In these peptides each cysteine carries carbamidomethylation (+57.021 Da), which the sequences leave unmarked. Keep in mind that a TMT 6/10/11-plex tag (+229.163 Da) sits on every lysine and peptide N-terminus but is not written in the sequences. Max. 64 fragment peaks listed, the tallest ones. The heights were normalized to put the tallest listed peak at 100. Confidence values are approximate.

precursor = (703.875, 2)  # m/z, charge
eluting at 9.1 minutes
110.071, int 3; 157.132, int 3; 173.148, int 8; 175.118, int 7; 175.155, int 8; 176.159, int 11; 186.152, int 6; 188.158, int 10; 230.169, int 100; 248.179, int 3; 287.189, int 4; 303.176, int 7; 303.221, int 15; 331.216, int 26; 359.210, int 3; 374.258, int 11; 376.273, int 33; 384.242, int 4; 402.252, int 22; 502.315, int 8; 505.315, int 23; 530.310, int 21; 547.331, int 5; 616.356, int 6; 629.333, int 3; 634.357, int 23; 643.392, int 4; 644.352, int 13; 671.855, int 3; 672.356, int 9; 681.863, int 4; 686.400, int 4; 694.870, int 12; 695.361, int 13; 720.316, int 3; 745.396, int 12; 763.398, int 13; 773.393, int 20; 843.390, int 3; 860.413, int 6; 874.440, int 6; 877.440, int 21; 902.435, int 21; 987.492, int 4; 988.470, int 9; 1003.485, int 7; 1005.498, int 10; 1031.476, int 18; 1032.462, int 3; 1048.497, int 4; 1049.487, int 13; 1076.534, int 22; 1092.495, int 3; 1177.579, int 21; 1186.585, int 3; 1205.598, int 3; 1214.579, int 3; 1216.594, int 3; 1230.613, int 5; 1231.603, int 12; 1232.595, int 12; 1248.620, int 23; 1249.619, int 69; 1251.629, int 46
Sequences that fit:
#1 TAQNEEEK, 99%
PTMs: only the fixed ones; Elemental formula: C53[13C]8H101N13[15N]2O22; Theoretical neutral mass: 1405.7455 Da; Intensity explained: 60%; Cleavages seen: 7 of 7; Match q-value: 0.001; Observed mass: 1405.735 Da; Order taken from the database: none
Assignments: 230.169 cleaved tag, 303.221 a1, 331.216 b1, 374.258 a2, 376.273 y1, 384.242 b2-H2O, 402.252 b2, 502.315 a3, 505.315 y2, 530.310 b3, 616.356 a4, 634.357 y3, 644.352 b4, 694.870 parent-H2O++, 695.361 parent-NH3++, 745.396 a5, 763.398 y4, 773.393 b5, 860.413 y5-NH3, 874.440 a6, 877.440 y5, 902.435 b6, 987.492 y6-H2O, 988.470 y6-NH3, 1003.485 a7, 1005.498 y6, 1031.476 b7, 1076.534 y7

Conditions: Proteins were subjected to digestion with trypsin. Frag. method: HCD.